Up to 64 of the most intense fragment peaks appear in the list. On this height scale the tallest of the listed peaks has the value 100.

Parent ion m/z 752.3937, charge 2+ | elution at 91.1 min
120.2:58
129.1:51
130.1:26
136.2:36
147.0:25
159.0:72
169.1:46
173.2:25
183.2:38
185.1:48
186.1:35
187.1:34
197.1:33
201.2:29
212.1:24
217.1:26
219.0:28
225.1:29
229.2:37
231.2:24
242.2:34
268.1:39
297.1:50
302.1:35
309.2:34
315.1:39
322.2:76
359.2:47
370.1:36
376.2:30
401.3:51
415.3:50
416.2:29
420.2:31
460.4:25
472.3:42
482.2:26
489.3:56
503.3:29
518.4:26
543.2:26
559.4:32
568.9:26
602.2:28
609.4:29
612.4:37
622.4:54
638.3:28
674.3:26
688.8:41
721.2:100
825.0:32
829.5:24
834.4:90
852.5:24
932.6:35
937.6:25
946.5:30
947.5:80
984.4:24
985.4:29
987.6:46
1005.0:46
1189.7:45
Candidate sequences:
- EGQLELLVANDFR - 99%
PTMs: none
Monoisotopic mass: 1502.7729 Da
Precursor mass error: -0.0 ppm
Bonds covered: 5 of 12
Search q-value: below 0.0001
From protein: Enoyl-CoA hydratase PaaB (MSMEG_5185, A0R2P3)
Order not fixed by the main ion series: E1-Q3, L4-E5, V8-D11, F12-R13
Fragment ions: 120.2 (imm. F); 159.0 (a2); 169.1 (b2-H2O); 297.1 (b3-H2O); 315.1 (b3); 322.2 (y2); 721.2 (y6); 834.4 (y7); 947.5 (y8); 1189.7 (y10)

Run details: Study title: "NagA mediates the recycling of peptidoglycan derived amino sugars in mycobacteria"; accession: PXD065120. Sample: Mycolicibacterium smegmatis. Conditions of this sample: material: whole cells; medium: Middlebrook 7H9; time: mid-exponential phase (OD600 0.8); genotype: nagA deletion mutant. The protein sample was treated with trypsin for digestion. MS used: Orbitrap Fusion. Fragment tolerance: 0.5 m/z.